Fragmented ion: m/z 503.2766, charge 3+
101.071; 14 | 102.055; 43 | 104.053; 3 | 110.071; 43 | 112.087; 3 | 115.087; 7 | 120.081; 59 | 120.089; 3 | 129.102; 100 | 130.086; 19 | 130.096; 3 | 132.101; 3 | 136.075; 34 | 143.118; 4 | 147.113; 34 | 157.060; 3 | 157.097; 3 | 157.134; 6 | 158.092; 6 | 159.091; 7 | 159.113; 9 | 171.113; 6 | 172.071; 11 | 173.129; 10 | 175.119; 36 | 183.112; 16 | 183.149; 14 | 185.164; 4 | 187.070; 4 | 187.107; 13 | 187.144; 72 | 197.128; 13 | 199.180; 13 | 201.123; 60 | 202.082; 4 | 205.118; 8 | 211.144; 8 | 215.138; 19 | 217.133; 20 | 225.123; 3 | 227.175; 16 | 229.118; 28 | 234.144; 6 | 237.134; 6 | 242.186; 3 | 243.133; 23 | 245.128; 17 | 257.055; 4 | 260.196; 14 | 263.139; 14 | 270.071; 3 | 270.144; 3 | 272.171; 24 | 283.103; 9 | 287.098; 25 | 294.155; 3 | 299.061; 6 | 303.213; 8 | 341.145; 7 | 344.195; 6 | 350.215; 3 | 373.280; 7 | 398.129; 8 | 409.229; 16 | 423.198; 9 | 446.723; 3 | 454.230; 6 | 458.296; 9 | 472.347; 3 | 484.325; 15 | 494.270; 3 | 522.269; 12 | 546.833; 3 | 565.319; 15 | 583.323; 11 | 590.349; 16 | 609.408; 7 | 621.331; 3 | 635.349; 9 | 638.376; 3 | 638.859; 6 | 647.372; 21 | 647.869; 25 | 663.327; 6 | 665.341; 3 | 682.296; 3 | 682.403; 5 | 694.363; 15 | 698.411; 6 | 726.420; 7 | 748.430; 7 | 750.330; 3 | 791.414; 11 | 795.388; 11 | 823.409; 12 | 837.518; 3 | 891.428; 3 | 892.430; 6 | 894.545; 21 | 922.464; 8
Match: VEGNDVGEVHVILK
Probability correct: 0.99
Modifications: none
Elemental formula: C66H110N18O22
Monoisotopic mass: 1506.8042 Da
Protein: U4/U6.U5 small nuclear ribonucleoprotein 27 kDa protein (ytr, Q8I7W6)
Location: 160-173
Organism: Drosophila melanogaster
Neutral mass: 1506.808 Da
Labelled peaks:
m/z 102.06: imm. E
m/z 110.07: imm. H
m/z 129.10: y1-H2O
m/z 130.09: y1-NH3
m/z 147.11: y1
m/z 187.14: y3^2+
m/z 201.12: a2
m/z 229.12: b2
m/z 242.19: y2-H2O
m/z 260.20: y2
m/z 287.10: internal-GND
m/z 350.22: internal-HVI
m/z 373.28: y3
m/z 423.20: internal-GEVH
m/z 472.35: y4
m/z 609.41: y5
m/z 837.52: y7
m/z 894.55: y8

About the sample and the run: Sample: Drosophila melanogaster. Peptides were generated by digestion with trypsin. The mass spectrometer used was Q Exactive, with HCD as the fragmentation method.